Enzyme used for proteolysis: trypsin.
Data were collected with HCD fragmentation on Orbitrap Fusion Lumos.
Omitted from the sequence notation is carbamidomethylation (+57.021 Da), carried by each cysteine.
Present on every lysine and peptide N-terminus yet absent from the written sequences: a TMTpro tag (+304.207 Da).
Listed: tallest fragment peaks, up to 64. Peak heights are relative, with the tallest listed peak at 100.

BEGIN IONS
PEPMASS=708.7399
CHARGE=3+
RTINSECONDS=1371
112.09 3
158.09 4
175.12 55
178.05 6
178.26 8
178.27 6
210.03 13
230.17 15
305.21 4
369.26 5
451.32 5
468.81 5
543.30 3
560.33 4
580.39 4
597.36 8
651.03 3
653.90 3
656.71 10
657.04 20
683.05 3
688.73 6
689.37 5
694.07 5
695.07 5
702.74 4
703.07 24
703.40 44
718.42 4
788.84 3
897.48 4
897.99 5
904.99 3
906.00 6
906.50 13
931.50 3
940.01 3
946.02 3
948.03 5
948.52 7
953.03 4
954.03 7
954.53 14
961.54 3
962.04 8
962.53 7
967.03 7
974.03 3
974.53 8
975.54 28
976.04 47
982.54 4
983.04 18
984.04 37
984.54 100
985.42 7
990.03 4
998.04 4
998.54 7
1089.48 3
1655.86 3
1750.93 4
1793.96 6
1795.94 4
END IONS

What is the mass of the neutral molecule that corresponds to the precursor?
It comes to 2123.198 Da, via (m/z − 1.00728) × 3.

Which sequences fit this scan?
KAQQELEEQTRR
P(correct): 99%

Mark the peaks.
112.09: immonium R-17; 158.09: y1-17; 175.12: y1; 305.21: whole tag; 369.26: b1^2; 468.81: b3^2; 543.30: y4-17; 560.33: y4; 597.36: b5^2; 653.90: b6^2; 689.37: y5; 702.74: parent-18^3; 703.07: parent-17^3; 703.40: parent-17^3 iso1; 718.42: b7^2; 931.50: y7; 967.03: b11-17^2; 975.54: b11^2; 976.04: b11^2 iso1